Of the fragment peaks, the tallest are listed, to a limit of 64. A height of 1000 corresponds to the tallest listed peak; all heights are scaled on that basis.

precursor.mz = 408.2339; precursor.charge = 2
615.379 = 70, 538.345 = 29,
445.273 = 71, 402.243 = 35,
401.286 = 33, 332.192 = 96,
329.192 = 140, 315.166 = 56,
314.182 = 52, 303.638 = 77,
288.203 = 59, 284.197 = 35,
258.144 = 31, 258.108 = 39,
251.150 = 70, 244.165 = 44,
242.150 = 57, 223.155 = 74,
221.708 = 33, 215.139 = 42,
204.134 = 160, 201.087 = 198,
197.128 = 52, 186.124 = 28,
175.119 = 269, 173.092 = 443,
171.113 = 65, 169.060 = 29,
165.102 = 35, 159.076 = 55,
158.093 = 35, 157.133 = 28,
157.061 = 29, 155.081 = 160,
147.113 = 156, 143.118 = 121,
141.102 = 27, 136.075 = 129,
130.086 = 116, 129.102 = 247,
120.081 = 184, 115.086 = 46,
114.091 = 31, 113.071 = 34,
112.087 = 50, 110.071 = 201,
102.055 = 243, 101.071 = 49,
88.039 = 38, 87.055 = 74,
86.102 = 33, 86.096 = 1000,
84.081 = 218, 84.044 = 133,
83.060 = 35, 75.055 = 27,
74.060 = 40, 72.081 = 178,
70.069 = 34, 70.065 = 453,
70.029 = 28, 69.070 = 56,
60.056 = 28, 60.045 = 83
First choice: AEGLLQGK [almost certain, 99%]
PTMs: none; Error: -2.0 ppm; Bond coverage: 6 of 7; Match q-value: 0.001; Protein: Poly [ADP-ribose] polymerase 2 (PARP2, Q9UGN5); Protein positions: 505-512
Identified fragments: imm E-H2O 84.044; imm K-NH3 84.081; imm L/I 86.096; imm Q 101.071; imm E 102.055; y1-H2O 129.102; y1-NH3 130.086; y1 147.113; a2 173.092; y2-H2O 186.124; b2 201.087; y2 204.134; b3 258.108; int(GLL) 284.197; y3-H2O 314.182; y3-NH3 315.166; y3 332.192; y4 445.273; y6 615.379

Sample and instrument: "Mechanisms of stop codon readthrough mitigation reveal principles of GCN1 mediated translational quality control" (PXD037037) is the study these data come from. The study covers Caenorhabditis elegans and Homo sapiens. Proteins were proteolysed with trypsin. How were the spectra acquired? On Q Exactive HF, using HCD.